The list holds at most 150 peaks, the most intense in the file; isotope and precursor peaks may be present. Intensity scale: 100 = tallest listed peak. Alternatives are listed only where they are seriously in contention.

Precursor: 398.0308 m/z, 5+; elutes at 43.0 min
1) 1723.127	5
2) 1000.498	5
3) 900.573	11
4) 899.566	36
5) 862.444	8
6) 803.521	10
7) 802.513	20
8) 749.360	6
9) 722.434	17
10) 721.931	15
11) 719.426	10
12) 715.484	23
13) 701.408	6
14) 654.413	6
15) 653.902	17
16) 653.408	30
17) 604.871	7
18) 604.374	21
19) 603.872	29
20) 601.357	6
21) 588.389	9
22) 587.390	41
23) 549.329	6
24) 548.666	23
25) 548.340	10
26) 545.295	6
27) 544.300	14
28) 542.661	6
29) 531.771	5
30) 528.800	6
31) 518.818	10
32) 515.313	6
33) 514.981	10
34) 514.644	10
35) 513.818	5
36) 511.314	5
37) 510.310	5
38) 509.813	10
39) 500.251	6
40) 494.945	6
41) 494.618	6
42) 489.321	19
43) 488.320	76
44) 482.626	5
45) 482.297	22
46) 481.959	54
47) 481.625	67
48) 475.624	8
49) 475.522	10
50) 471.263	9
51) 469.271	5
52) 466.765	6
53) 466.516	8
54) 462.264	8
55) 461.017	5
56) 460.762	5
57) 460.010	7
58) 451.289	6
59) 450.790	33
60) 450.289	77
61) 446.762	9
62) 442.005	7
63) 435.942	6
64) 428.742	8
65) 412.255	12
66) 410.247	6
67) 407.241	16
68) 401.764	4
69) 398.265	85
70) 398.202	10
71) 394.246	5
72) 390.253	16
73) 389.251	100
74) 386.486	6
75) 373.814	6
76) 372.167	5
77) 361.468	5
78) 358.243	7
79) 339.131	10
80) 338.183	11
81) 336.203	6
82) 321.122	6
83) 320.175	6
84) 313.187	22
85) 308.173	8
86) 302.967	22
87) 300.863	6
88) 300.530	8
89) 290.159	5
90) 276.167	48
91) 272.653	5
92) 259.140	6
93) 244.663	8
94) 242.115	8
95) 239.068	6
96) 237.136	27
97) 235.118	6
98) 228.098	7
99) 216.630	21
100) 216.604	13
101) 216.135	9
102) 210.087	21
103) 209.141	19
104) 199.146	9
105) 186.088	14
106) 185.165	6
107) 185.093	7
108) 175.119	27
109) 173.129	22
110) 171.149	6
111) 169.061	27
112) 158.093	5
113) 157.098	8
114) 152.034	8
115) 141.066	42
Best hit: ANGTTVHVGIHPSKVVITR (prob. 0.99)
Chemical formula: C87H148N28O25; Precursor error: +0.3 ppm; Backbone bonds with an ion: 15 of 18; Order not shown by the fragments: A1-N2, G3-T4, G9-I10
Annotated peaks:
| m/z | ion |
|---|---|
| 157.098 | int(VG) |
| 158.093 | a2 |
| 169.061 | b2-17 |
| 171.149 | int(VV-28) |
| 175.119 | y1 |
| 185.093 | int(PS) |
| 186.088 | b2 |
| 199.146 | int(VV) |
| 209.141 | int(VH-28) |
| 216.135 | int(SK) |
| 235.118 | int(HP) |
| 237.136 | int(VH) |
| 244.663 | y4^2 |
| 259.140 | y2-17 |
| 276.167 | y2 |
| 300.530 | y8^3 |
| 300.863 | y8^3 iso1 |
| 308.173 | int(GIH) |
| 313.187 | int(PSK) |
| 320.175 | int(TVH-18) |
| 336.203 | int(VHV) |
| 338.183 | int(TVH) |
| 358.243 | y6^2 |
| 389.251 | y3 |
| 390.253 | y3 iso1 |
| 401.764 | y7^2 |
| 407.241 | int(HVGI) |
| 412.255 | int(PSKV) |
| 435.942 | y12^3 |
| 450.289 | y8^2 |
| 450.790 | y8^2 iso1 |
| 451.289 | y8^2 iso2 |
| 481.625 | y13^3 |
| 481.959 | y13^3 iso1 |
| 482.297 | y13^3 iso2 |
| 488.320 | y4 |
| 489.321 | y4 iso1 |
| 509.813 | y9-18^2 |
| 510.310 | y9-18^2 iso1 |
| 514.644 | y14^3 |
| 514.981 | y14^3 iso1 |
| 515.313 | y14^3 iso2 |
| 518.818 | y9^2 |
| 548.340 | y15^3 |
| 587.390 | y5 |
| 588.389 | y5 iso1 |
| 603.872 | y11^2 |
| 604.374 | y11^2 iso1 |
| 604.871 | y11^2 iso2 |
| 653.408 | y12^2 |
| 715.484 | y6 |
| 721.931 | y13^2 |
| 722.434 | y13^2 iso1 |
| 802.513 | y7 |
| 803.521 | y7 iso1 |
| 899.566 | y8 |
| 900.573 | y8 iso1 |

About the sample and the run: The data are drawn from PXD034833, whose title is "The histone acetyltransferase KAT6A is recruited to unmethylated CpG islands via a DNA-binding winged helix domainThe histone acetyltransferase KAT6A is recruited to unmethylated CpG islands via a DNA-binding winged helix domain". The sample under study is from Homo sapiens. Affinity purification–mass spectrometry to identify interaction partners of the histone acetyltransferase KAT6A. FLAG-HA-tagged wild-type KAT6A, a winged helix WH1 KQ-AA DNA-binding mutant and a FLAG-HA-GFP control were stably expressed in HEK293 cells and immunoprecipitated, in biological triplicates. Conditions of this sample: strain: HEK293; material: cells; extract: FLAG immunoprecipitation. The sample was digested using trypsin. The measurements used Q Exactive HF as the mass spectrometer and HCD for fragmentation.